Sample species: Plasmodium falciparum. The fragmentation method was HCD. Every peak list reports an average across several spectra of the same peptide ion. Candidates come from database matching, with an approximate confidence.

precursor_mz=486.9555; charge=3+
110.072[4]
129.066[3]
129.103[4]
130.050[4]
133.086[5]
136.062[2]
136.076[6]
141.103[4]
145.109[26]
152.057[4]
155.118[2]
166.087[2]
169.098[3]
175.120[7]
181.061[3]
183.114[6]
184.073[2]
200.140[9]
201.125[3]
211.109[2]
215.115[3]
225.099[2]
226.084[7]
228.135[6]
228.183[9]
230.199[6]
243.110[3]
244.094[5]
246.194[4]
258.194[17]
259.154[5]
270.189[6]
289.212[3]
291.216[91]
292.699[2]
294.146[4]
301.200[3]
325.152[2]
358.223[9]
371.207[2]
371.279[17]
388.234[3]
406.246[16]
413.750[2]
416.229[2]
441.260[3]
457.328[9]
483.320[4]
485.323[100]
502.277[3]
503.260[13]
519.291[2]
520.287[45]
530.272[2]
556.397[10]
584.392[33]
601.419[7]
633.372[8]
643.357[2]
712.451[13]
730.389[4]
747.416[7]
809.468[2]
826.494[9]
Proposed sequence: [+144.1021]-LLNVQNINDK[+144.1021] [99%]
PTMs: an iTRAQ 4-plex tag on the N-terminus and an iTRAQ 4-plex tag on K10
Chemical formula: C58[13C]6H111N17[15N]2O19
Bonds covered: 9 of 9
Fragment ions: tag ion = 145.109, internal LN-CO = 200.140, internal QN-CO = 215.115, internal LN = 228.135, a1+ = 230.199, internal QN = 243.110, b1+ = 258.194, y1+ = 291.216, b2+ = 371.279, y2-H2O+ = 388.234, y2+ = 406.246, a3+ = 457.328, b3+ = 485.323, y3-H2O+ = 502.277, y3-NH3+ = 503.260, y3+ = 520.287, a4+ = 556.397, b4+ = 584.392, y4+ = 633.372, b5+ = 712.451, y5-NH3+ = 730.389, y5+ = 747.416, b6-NH3+ = 809.468, b6+ = 826.494